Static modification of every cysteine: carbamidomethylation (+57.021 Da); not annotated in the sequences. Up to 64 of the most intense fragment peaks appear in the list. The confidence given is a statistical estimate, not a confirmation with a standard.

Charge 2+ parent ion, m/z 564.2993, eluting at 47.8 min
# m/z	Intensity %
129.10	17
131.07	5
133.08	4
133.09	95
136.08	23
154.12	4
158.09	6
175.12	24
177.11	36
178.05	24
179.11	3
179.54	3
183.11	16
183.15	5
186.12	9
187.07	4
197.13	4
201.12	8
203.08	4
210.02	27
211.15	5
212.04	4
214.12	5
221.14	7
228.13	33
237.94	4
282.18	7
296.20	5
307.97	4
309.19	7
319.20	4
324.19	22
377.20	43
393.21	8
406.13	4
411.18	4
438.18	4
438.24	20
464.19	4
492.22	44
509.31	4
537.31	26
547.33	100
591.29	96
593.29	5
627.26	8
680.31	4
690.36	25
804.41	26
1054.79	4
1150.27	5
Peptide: (pyro)-QVINVVDAMR
Est. probability: 99%
Also possible: none
Mods: cyclisation to pyroglutamate on the N-terminus; Calculated mass: 1126.5805 Da; Precursor error: +3.2 ppm; Share of listed intensity explained: 47%; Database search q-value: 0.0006; Source protein: Translationally-controlled tumor protein homolog 1 (DDB_G0282853, Q54RX6); Species: Dictyostelium discoideum
Fragment matches: y1-NH3 (158.09), y1 (175.12), a2 (183.11), internal NV-CO (186.12), internal DA (187.07), internal NV (214.12), internal IN (228.13), a3 (296.20), b3 (324.19), y3 (377.20), b4 (438.24), y4 (492.22), a5 (509.31), b5 (537.31), y5 (591.29), y6 (690.36), y7 (804.41)

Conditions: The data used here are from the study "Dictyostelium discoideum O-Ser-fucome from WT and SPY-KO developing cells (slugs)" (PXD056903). The sample was sourced from Dictyostelium discoideum. O-fucosylated proteins of Dictyostelium discoideum slugs were captured by immunoprecipitation with anti-O-Ser-fucose antibodies. Wild-type AX3 was compared with a spy knockout lacking the O-fucosyltransferase, using three biological replicates with three technical replicates each. Experimental condition: strain: AX3; genotype: wild type; treatment: immunoprecipitation with anti-O-Ser-fucose antibody; extract: anti-FOS immunoprecipitate. Proteolytic enzyme: trypsin. MS instrument: Q Exactive Plus | fragmentation: HCD.